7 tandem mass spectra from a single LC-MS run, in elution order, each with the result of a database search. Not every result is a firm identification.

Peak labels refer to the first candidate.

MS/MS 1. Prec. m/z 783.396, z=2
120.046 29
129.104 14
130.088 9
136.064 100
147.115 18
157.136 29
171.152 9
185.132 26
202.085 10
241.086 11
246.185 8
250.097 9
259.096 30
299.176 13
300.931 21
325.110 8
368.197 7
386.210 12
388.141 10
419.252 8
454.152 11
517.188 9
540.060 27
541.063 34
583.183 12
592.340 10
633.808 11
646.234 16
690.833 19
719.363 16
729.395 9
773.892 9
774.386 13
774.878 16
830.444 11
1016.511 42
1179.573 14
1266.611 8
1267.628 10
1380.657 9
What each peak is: y1 (147.115) | y2 (246.185) | y6 (592.340) | y7 (729.395) | y8 (830.444) | y10 (1016.511) | y11 (1179.573) | y12 (1266.611) | y12 2+ (633.808) | y13 (1380.657) | y13 2+ (690.833) | b2 (185.132) | b3 (299.176) | b4 (386.210) | y1-H2O (129.104) | y1-NH3 (130.088) | b4-H2O (368.197) | a2 (157.136) | prec-H2O 2+ (773.892) | prec-NH3 2+ (774.386) | int(NS) (202.085)
Suggested sequence: ALNSYGETHSTASVK via the M+1 peak (0.99)

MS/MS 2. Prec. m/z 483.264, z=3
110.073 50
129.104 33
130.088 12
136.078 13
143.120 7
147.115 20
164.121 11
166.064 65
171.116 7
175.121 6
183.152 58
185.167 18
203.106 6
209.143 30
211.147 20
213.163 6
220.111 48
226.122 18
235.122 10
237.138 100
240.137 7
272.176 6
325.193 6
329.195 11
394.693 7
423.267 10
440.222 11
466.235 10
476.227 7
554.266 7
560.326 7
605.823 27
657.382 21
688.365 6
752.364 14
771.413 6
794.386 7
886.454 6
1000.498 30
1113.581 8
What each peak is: y1 (147.115) | y3 (423.267) | y4 (560.326) | y5 (657.382) | y5 2+ (329.195) | y7 (886.454) | y8 (1000.498) | y9 (1113.581) | y10 2+ (605.823) | b2 (237.138) | y1-H2O (129.104) | y1-NH3 (130.088) | a2 (209.143) | int(PI-CO) (183.152) | int(PI) (211.147) | int(HP) (235.122) | int(PIN) (325.193) | int(PIND) (440.222) | int(PINDN) (554.266) | Imm-H (110.073) | Imm-Y (136.078)
Suggested sequence: VHPINDNPHYLK via the M+1 peak (0.99)

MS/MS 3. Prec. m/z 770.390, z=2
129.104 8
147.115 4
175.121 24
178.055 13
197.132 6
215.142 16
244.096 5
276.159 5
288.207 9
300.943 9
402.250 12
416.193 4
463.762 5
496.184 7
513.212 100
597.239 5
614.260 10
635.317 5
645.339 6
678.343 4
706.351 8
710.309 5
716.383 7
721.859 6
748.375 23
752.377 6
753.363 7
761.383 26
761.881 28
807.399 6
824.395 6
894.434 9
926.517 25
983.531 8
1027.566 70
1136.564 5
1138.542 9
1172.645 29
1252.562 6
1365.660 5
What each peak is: y1 (175.121) | y2 (288.207) | y3 (402.250) | y5 (645.339) | y6 (716.383) | y8 (926.517) | y8 2+ (463.762) | y9 (1027.566) | b5 (513.212) | b6 (614.260) | b8 (824.395) | b12 (1252.562) | b13 (1365.660) | y12-NH3 2+ (635.317) | b5-NH3 (496.184) | b6-NH3 (597.239) | prec-H2O 2+ (761.383) | prec-NH3 2+ (761.881) | int(NE) (244.096)
Suggested sequence: RN[Ammonia-loss]GSDTPLANENIR (0.65)

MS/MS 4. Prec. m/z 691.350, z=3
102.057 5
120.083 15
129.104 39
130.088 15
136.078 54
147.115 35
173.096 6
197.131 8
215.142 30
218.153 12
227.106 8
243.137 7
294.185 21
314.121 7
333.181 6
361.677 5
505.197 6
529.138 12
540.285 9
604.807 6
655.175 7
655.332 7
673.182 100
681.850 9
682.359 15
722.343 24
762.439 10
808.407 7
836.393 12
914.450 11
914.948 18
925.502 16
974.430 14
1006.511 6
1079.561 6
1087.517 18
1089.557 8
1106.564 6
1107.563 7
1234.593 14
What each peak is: y1 (147.115) | y2 (218.153) | y3 (333.181) | y6 (722.343) | y6 2+ (361.677) | y7 (836.393) | y15 2+ (914.450) | b2 (243.137) | y1-H2O (129.104) | y1-NH3 (130.088) | b7-H2O (762.439) | b8-H2O (925.502) | b9-NH3 (1089.557) | a1 (102.057) | a2 (215.142) | int(PYED) (505.197) | Imm-Y (136.078) | y15 2+ iso1 (914.948)
Suggested sequence: EIGIRPNYYQNPYEDAK via the M+2 peak (0.90)

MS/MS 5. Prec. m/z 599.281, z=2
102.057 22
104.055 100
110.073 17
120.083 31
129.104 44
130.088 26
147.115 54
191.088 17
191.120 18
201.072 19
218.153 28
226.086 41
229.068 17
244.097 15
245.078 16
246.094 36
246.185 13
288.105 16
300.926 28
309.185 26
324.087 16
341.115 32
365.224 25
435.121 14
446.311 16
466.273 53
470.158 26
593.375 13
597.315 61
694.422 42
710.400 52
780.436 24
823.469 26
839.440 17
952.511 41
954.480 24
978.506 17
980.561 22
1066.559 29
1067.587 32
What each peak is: y1 (147.115) | y2 (218.153) | y3 (365.224) | y4 (466.273) | y5 (597.315) | y6 (710.400) | y7 (839.440) | y8 (954.480) | b2 (244.097) | y1-H2O (129.104) | y1-NH3 (130.088) | b2-H2O (226.086) | b3-H2O (341.115) | b4-H2O (470.158) | a1 (102.057) | int(DE) (245.078) | Imm-M (104.055) | Imm-F (120.083)
Suggested sequence: ENDELMTFAK (0.98)

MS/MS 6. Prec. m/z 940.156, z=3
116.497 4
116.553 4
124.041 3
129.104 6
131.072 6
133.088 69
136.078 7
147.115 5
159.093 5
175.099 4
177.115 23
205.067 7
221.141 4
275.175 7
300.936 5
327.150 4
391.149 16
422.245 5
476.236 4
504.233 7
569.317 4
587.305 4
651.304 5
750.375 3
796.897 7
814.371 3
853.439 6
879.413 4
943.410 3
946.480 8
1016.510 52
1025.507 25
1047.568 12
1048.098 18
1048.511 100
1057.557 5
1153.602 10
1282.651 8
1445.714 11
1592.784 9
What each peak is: y1 (147.115) | y8 (946.480) | y19 2+ (1057.557) | Imm-Y (136.078)
Suggested sequence: YQ[Deamidated]ELGIPYPLEGIETPATERVENAK (0.20); else YQELGIPYPLEGIETPATERVENAK via the M+1 peak (0.05)
Either deamidation, or the instrument picked a heavier isotope.

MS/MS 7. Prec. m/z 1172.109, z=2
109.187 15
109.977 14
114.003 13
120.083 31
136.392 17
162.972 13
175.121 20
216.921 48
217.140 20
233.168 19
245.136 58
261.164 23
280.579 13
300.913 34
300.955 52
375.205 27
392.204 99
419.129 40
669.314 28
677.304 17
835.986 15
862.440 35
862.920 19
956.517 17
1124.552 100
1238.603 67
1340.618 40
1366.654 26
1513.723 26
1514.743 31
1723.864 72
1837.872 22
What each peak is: y1 (175.121) | y5 (669.314) | y10 (1124.552) | y11 (1238.603) | y12 (1366.654) | y13 (1513.723) | y15 (1723.864) | y15 2+ (862.440) | b2 (245.136) | b3 (392.204) | a2 (217.140) | int(IF-CO) (233.168) | int(IF) (261.164) | int(FIN) (375.205) | Imm-F (120.083)
Suggested sequence: MIFINPIFQNPTGSIMSFER via the M+1 peak (0.98)

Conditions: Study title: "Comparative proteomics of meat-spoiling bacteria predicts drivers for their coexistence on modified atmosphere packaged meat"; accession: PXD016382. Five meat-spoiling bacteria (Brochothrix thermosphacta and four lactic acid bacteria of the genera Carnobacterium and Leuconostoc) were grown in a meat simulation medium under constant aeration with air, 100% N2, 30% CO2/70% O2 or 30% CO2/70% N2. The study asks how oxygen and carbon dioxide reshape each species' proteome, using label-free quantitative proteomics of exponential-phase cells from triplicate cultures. Conditions of this sample: material: bacterial cells; medium: meat simulation medium; time: exponential growth phase. Digestion of the proteins employed trypsin. The peptide ions were fragmented by HCD; the mass spectrometer was Q Exactive HF-X.